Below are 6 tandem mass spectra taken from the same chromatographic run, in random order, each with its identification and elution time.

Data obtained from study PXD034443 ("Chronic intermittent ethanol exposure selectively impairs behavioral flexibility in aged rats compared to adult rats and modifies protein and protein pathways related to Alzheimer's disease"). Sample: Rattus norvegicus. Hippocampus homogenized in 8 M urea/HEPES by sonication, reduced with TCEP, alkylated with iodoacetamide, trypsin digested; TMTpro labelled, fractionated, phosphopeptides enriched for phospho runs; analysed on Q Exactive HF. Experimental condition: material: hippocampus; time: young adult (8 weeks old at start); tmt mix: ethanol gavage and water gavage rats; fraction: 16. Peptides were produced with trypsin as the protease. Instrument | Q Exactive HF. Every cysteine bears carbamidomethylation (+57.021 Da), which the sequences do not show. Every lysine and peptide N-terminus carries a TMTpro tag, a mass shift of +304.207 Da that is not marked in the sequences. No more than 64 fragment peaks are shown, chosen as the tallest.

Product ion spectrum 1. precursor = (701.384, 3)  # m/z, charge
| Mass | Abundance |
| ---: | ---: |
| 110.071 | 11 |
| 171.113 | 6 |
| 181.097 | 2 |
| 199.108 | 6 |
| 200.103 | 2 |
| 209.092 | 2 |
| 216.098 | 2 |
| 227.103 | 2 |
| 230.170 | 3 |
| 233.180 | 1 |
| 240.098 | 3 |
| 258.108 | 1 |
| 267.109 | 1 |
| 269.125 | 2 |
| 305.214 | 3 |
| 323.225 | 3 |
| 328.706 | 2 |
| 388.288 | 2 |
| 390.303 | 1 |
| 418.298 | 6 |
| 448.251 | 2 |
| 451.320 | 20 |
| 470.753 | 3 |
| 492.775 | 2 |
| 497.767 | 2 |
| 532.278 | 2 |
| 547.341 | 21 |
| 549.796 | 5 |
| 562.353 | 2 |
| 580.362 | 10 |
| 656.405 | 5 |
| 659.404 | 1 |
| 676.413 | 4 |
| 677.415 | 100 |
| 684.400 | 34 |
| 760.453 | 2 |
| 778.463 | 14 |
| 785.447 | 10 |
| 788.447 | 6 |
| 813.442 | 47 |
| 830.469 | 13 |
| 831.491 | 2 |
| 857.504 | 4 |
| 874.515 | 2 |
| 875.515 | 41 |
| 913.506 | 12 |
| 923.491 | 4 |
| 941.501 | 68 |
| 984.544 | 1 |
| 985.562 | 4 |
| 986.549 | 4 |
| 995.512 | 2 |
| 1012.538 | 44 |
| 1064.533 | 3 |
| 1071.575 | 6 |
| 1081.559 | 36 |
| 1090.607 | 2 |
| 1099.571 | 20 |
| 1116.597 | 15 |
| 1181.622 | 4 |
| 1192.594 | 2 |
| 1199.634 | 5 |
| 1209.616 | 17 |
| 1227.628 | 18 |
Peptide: LEHEQASQPTPEK 99%
Ion assignments:
  451.32 y1 +K
  580.36 y2 +E
  677.42 y3 +P
  778.46 y4 +T
  875.52 y5 +P
  1090.61 y7 +SQ
  418.30 b1 +L
  547.34 b2 +E
  684.40 b3 +H
  813.44 b4 +E
  941.50 b5 +Q
  1012.54 b6 +A
  1099.57 b7 +S
  1227.63 b8 +Q
  562.35 y2-H2O
  659.40 y3-H2O
  760.45 y4-H2O
  857.50 y5-H2O
  985.56 y6-H2O
  986.55 y6-NH3
  923.49 b5-H2O
  995.51 b6-NH3
  497.77 b6-H2O^2
  1081.56 b7-H2O
  1209.62 b8-H2O
  390.30 a1
  656.41 a3
  785.45 a4
  913.51 a5
  984.54 a6
  1071.58 a7
  1199.63 a8
  171.11 int(PT-CO)
  181.10 int(PT-H2O)
  199.11 int(PT)
  200.10 int(QA)
  209.09 int(PE-H2O)
  216.10 int(SQ)
  227.10 int(PE)
  240.10 int(EQ-H2O)
  258.11 int(EQ)
  267.11 int(EH)
  110.07 immonium H
  305.21 intact tag
tR = 33.5 min

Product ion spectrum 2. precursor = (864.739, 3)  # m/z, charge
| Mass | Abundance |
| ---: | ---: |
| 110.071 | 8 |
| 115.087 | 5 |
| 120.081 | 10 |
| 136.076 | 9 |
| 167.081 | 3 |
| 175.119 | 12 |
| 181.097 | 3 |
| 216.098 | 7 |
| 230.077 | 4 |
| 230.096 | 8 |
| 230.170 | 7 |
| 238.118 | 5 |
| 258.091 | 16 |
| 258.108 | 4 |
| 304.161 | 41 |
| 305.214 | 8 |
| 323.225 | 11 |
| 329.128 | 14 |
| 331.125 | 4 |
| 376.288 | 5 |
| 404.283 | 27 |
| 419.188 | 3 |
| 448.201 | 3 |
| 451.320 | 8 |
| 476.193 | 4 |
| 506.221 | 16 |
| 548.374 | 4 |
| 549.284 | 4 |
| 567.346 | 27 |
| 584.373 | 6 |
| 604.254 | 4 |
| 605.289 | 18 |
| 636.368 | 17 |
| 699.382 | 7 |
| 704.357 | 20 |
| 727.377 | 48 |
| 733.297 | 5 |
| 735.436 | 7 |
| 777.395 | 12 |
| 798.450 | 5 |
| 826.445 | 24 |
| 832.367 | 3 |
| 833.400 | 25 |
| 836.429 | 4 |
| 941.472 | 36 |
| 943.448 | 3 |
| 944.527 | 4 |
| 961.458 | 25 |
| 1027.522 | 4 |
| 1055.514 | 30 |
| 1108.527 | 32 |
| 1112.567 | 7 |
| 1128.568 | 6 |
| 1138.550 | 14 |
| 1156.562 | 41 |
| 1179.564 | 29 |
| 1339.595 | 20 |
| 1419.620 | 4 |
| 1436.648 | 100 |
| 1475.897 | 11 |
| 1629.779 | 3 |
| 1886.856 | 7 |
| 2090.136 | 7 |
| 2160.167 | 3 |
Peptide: VYCVDNTPCAFQEVVSDER 99%
Ion assignments:
  175.12 y1 +R
  304.16 y2 +E
  419.19 y3 +D
  506.22 y4 +S
  605.29 y5 +V
  704.36 y6 +V
  833.40 y7 +E
  961.46 y8 +Q
  1108.53 y9 +F
  1179.56 y10 +A
  1339.60 y11 +C
  1436.65 y12 +P
  404.28 b1 +V
  567.35 b2 +Y
  727.38 b3 +C
  826.45 b4 +V
  941.47 b5 +D
  1055.51 b6 +N
  1156.56 b7 +T
  943.45 y8-H2O
  1419.62 y12-NH3
  1138.55 b7-H2O
  376.29 a1
  699.38 a3
  798.45 a4
  1027.52 a6
  1128.57 a7
  216.10 int(NT)
  230.08 int(DN)
  230.10 int(PC-CO)
  258.09 int(PC)
  258.11 int(QE)
  329.13 int(PCA)
  331.13 int(DNT)
  476.19 int(PCAF)
  604.25 int(PCAFQ)
  733.30 int(PCAFQE)
  120.08 immonium F
  136.08 immonium Y
  305.21 intact tag
tR = 76.7 min

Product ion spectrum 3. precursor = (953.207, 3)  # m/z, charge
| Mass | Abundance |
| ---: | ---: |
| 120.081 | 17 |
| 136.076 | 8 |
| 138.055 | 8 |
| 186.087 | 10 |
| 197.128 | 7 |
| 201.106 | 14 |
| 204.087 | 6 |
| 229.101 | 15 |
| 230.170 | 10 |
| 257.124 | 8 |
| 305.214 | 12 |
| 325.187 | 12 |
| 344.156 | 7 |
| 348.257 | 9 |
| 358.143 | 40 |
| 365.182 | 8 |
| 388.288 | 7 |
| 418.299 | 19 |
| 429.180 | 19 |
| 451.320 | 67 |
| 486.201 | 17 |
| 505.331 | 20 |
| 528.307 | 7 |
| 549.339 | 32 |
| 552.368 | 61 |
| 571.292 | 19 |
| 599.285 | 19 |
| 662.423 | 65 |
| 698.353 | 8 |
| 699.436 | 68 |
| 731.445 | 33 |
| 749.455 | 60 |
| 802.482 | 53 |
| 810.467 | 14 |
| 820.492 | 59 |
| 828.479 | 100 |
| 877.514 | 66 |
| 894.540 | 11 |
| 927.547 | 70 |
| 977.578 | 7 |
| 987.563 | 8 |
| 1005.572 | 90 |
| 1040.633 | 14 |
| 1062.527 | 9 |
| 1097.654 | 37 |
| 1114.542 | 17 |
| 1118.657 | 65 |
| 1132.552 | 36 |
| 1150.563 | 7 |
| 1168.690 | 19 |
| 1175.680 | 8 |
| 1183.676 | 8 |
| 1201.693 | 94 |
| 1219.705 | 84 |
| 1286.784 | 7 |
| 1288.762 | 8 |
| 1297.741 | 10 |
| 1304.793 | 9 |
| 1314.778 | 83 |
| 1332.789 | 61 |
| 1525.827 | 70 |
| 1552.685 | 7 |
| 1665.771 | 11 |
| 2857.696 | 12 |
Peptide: LMISAGQLTLPMEAGLVEFTK 99%
Ion assignments:
  451.32 y1 +K
  552.37 y2 +T
  699.44 y3 +F
  828.48 y4 +E
  927.55 y5 +V
  1040.63 y6 +L
  1097.65 y7 +G
  1168.69 y8 +A
  1297.74 y9 +E
  1525.83 y11 +PM
  418.30 b1 +L
  549.34 b2 +M
  662.42 b3 +I
  749.46 b4 +S
  820.49 b5 +A
  877.51 b6 +G
  1005.57 b7 +Q
  1118.66 b8 +L
  1219.71 b9 +T
  1332.79 b10 +L
  810.47 y4-H2O
  731.45 b4-H2O
  802.48 b5-H2O
  987.56 b7-H2O
  1201.69 b9-H2O
  1314.78 b10-H2O
  977.58 a7
  1304.79 a10
  186.09 int(GQ)
  201.11 int(PM-CO)
  229.10 int(PM)
  257.12 int(AGQ)
  344.16 int(SAGQ)
  358.14 int(PME)
  429.18 int(PMEA)
  486.20 int(PMEAG)
  599.29 int(PMEAGL)
  120.08 immonium F
  305.21 intact tag
tR = 104.9 min

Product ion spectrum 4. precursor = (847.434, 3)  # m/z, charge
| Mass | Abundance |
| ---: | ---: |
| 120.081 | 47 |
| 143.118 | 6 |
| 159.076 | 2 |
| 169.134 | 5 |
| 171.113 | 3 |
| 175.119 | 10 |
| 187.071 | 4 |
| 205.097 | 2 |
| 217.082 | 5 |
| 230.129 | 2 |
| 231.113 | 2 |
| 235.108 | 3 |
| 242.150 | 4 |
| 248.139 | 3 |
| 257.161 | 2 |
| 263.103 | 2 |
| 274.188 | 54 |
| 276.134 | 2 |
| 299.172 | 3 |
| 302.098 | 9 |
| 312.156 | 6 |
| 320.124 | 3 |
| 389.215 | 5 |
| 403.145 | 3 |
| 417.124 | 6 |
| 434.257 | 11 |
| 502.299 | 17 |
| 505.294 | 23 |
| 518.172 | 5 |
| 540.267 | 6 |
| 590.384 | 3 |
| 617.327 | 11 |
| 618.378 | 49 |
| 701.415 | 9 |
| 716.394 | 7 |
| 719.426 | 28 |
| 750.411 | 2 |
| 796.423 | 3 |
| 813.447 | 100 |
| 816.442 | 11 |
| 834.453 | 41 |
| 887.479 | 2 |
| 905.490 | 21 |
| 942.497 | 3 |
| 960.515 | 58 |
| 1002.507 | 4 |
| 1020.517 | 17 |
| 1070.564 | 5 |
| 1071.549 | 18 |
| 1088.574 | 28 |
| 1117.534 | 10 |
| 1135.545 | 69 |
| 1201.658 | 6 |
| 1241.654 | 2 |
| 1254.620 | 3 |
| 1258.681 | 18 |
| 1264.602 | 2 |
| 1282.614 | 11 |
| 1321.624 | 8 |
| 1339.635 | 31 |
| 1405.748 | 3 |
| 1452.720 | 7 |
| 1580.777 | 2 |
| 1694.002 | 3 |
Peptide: EALTDADDFGLQFPVDLDVR 99%
Ion assignments:
  175.12 y1 +R
  274.19 y2 +V
  389.22 y3 +D
  502.30 y4 +L
  617.33 y5 +D
  716.39 y6 +V
  813.45 y7 +P
  960.52 y8 +F
  1088.57 y9 +Q
  1201.66 y10 +L
  1258.68 y11 +G
  1405.75 y12 +F
  434.26 b1 +E
  505.29 b2 +A
  618.38 b3 +L
  719.43 b4 +T
  834.45 b5 +D
  905.49 b6 +A
  1020.52 b7 +D
  1135.55 b8 +D
  1282.61 b9 +F
  1339.64 b10 +G
  1452.72 b11 +L
  1580.78 b12 +Q
  257.16 y2-NH3
  796.42 y7-NH3
  942.50 y8-H2O
  1070.56 y9-H2O
  1071.55 y9-NH3
  1241.65 y11-NH3
  701.42 b4-H2O
  816.44 b5-H2O
  887.48 b6-H2O
  1002.51 b7-H2O
  1117.53 b8-H2O
  1264.60 b9-H2O
  1321.62 b10-H2O
  590.38 a3
  1254.62 a9
  143.12 int(GL-CO)
  159.08 int(DA-CO)
  171.11 int(GL)
  187.07 int(DA)
  205.10 int(FG)
  217.08 int(TD)
  235.11 int(DF-CO)
  242.15 int(LQ)
  248.14 int(QF-CO)
  263.10 int(DF)
  276.13 int(QF)
  299.17 int(GLQ)
  302.10 int(DAD)
  312.16 int(PVD)
  320.12 int(DFG)
  403.15 int(TDAD)
  417.12 int(DADD)
  540.27 int(PVDLD)
  120.08 immonium F
tR = 100.2 min

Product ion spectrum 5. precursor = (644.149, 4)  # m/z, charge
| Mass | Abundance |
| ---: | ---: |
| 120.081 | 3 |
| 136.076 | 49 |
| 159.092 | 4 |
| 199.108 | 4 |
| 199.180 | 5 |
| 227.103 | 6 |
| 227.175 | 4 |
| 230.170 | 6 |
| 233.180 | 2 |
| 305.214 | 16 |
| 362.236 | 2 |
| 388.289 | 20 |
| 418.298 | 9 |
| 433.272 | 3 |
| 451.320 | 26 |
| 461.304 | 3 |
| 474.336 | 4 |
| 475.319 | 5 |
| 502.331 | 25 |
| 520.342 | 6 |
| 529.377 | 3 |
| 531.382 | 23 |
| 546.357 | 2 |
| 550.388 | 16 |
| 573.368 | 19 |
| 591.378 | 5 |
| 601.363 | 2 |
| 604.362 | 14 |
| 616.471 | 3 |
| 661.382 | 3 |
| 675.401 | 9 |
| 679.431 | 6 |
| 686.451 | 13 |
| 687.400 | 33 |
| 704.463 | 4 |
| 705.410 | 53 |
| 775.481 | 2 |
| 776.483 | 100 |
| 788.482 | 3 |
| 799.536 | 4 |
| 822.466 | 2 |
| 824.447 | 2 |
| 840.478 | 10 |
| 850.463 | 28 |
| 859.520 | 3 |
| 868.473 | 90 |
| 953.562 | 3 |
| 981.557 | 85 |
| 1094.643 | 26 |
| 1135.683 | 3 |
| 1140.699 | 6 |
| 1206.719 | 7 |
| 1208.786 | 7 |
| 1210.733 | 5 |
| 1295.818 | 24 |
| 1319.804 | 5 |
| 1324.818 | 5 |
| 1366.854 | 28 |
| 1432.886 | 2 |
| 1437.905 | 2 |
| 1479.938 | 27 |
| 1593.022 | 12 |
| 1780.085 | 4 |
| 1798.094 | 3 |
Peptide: GIETYLIIASKPEVK 99%
Ion assignments:
  451.32 y1 +K
  550.39 y2 +V
  679.43 y3 +E
  776.48 y4 +P
  1208.79 y5 +K
  1295.82 y6 +S
  1366.85 y7 +A
  1479.94 y8 +I
  1593.02 y9 +I
  362.24 b1 +G
  475.32 b2 +I
  604.36 b3 +E
  705.41 b4 +T
  868.47 b5 +Y
  981.56 b6 +L
  1094.64 b7 +I
  1798.09 b11
  687.40 b4-H2O
  850.46 b5-H2O
  1780.09 b11-H2O
  840.48 a5
  953.56 a6
  199.11 int(PE-CO)
  199.18 int(LI-CO)
  227.10 int(PE)
  227.18 int(LI)
  502.33 int(SK-H2O)
  520.34 int(SK)
  573.37 int(ASK-H2O)
  591.38 int(ASK)
  704.46 int(IASK)
  136.08 immonium Y
  305.21 intact tag
tR = 83.7 min

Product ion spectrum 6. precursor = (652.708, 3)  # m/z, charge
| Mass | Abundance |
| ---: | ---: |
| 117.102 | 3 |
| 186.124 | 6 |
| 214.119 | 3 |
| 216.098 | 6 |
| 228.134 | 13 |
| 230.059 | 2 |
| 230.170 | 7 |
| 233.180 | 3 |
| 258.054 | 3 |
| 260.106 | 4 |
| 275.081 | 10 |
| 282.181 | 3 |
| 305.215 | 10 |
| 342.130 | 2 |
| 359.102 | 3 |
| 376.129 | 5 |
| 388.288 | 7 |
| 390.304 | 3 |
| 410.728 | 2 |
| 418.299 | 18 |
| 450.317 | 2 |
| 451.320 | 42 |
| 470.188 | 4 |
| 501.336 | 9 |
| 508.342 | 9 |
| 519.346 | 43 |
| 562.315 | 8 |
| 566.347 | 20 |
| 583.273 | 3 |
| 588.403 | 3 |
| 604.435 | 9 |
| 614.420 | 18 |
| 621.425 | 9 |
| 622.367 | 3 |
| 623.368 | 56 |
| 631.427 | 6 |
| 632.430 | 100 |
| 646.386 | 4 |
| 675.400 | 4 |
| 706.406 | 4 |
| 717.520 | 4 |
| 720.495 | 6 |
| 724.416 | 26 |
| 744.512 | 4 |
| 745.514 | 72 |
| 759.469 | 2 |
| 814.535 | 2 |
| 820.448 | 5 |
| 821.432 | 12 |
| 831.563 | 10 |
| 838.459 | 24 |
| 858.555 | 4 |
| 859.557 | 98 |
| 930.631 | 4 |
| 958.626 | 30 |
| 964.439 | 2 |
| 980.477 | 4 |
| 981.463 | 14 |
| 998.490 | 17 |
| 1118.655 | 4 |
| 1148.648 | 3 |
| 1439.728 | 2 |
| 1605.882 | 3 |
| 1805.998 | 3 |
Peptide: LTILNVCNTGDK 99%
Ion assignments:
  451.32 y1 +K
  566.35 y2 +D
  623.37 y3 +G
  724.42 y4 +T
  838.46 y5 +N
  998.49 y6 +C
  418.30 b1 +L
  519.35 b2 +T
  632.43 b3 +I
  745.51 b4 +L
  859.56 b5 +N
  958.63 b6 +V
  1118.66 b7 +C
  706.41 y4-H2O
  820.45 y5-H2O
  821.43 y5-NH3
  410.73 y5-H2O^2
  980.48 y6-H2O
  981.46 y6-NH3
  501.34 b2-H2O
  614.42 b3-H2O
  390.30 a1
  604.44 a3
  717.52 a4
  831.56 a5
  930.63 a6
  186.12 int(NV-CO)
  214.12 int(NV)
  216.10 int(NT)
  228.13 int(LN)
  260.11 int(VC)
  275.08 int(CN)
  376.13 int(CNT)
  305.22 intact tag
tR = 76.3 min